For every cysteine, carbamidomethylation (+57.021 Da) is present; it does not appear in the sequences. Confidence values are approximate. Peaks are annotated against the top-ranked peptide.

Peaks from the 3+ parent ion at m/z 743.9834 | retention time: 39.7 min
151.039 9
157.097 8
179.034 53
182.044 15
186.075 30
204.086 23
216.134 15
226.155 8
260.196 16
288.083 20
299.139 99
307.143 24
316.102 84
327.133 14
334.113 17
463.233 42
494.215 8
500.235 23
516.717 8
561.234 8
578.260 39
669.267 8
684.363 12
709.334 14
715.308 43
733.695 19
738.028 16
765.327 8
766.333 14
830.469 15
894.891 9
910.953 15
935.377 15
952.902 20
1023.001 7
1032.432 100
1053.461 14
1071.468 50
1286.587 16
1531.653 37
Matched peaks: 307.143 y(2); 463.233 y(4); 578.260 y(5); 715.308 y(6); 1071.468 y(9); 1286.587 y(11); 894.891 y(16)++; 327.133 b(2); 561.234 y(5)-NH3; 299.139 a(2); 288.083 DGD internal; 494.215 PCVH internal
Best match: YYDGDACVSKPCVHN(deam)GVCK, 90%
Molecular formula: C93H140N26O32S3; Precursor mass error: -0.2 ppm; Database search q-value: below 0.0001; Observed mass: 2228.928 Da; Order not fixed by the main ion series: G4-V8, S9-K10, P11-V13, G16-V17, C18-K19

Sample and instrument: Sample from Salmo salar. The sample: material: blood plasma. The sample was digested using trypsin. For these measurements the instrument was Q Exactive.